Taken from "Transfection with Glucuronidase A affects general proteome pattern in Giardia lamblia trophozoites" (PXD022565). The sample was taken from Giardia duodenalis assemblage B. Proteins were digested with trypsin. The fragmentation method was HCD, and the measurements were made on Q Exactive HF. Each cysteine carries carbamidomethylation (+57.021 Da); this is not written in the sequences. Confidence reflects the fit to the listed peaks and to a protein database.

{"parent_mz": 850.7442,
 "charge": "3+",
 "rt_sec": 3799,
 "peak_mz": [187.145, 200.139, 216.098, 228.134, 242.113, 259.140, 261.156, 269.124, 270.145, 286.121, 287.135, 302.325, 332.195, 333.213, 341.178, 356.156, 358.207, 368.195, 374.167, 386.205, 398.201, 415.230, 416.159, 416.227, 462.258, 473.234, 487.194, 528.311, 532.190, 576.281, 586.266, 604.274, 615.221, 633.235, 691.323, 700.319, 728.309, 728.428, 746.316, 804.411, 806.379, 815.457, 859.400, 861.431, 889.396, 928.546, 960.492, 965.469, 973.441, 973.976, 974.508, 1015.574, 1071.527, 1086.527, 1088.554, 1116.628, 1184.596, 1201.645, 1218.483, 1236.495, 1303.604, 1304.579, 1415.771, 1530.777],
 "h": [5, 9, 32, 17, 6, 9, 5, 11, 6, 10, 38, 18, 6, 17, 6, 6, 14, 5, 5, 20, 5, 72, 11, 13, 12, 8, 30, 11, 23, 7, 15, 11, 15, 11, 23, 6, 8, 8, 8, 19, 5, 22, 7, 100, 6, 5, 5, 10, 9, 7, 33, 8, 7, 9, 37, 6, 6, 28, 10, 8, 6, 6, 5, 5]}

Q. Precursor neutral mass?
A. 2549.211 Da, i.e. (m/z − 1.00728) × 3.

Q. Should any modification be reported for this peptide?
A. No, none.

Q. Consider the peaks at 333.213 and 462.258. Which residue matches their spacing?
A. The gap equals 129.045 and corresponds to glutamate (E), which has a residue mass of 129.043.

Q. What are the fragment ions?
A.
y3+ +SVK: 333.213
y4+ +E: 462.258
y6+ +ND: 691.323
y7+ +L: 804.411
y8+ +G: 861.431
y9+ +L: 974.508
y10+ +N: 1088.554
y11+ +L: 1201.645
y13+ +TI: 1415.771
y14+ +D: 1530.777
y18++: 973.976
b3+ +SGA: 216.098
b4+ +A: 287.135
b5+ +V: 386.205
b6+ +S: 473.234
b7+ +M: 604.274
b10+ +PGM: 889.396
b13+ +MDT: 1236.495
y10-NH3+: 1071.527
y11-NH3+: 1184.596
y18-NH3++: 965.469
b4-H2O+: 269.124
b5-H2O+: 368.195
b7-H2O+: 586.266
b13-H2O+: 1218.483
a4+: 259.140
a5+: 358.207
a7+: 576.281
internal LN-CO: 200.139
internal LN: 228.134
internal MPG: 286.121
internal PGMMD: 532.190
internal PGMMDT: 633.235

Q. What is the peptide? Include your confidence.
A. SGAAVSMPGMMDTILNLGLNDESVK
Est. probability: 0.99
Lower-ranked matches: n/a

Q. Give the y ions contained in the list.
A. y3, y4, y6, y7, y8, y9, y10, y11, y13, y14 and y18.

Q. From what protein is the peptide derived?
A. Pyruvate, phosphate dikinase (QR46_0698, A0A132NZX6), residues 100 to 124.

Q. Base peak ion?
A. At m/z 861.431 the ion is y8+, which denotes the last 8 residues (GLNDESVK), charge 1+.